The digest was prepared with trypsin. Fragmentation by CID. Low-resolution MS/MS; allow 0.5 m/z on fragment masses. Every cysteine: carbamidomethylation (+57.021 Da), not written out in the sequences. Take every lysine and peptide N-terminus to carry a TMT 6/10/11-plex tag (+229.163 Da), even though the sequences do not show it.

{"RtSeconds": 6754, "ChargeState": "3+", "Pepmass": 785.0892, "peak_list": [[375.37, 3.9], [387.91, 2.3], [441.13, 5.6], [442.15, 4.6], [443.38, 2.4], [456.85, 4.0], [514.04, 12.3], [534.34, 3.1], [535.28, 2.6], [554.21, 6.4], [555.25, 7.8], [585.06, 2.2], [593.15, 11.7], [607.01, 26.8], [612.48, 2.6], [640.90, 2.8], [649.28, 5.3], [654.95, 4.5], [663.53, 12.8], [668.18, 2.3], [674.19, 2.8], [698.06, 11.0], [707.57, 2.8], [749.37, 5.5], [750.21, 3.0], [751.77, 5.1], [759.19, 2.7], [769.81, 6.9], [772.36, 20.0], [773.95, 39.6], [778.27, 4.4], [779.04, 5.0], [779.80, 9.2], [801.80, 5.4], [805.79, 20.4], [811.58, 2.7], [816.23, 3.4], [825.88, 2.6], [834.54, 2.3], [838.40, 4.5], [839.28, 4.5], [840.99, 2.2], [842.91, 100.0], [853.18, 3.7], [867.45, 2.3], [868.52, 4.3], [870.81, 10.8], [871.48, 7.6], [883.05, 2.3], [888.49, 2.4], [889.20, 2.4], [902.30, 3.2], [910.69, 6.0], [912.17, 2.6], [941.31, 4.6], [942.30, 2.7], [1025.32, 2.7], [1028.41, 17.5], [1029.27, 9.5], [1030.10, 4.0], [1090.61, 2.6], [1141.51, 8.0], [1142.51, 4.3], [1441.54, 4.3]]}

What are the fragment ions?
y4 = 534.34 | y5 +D = 649.28 | y6 +E = 778.27 | y7 +Y = 941.31 | y8 +S = 1028.41 | y9 +L = 1141.51 | y11 +NW = 1441.54 | y13(2+) +HY = 871.48 | b3 +VIL = 555.25 | b4 +G = 612.48 | b5 +H = 749.37 | b6(2+) +Y = 456.85 | b7(2+) +N = 514.04 | b8(2+) +W = 607.01 | b9(2+) +L = 663.53 | b10-H2O(2+) = 698.06 | b11-NH3(2+) or b11-H2O(2+) = 779.80 | b5 iso1 = 750.21 | y7 iso1 = 942.30 | y8 iso1 = 1029.27 | y9 iso1 = 1142.51

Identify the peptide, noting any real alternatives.
#1 VILGHYNWLSYEDVFIR	confident, 99%

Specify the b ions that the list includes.
b3, b4, b5, b6, b7, b8 and b9.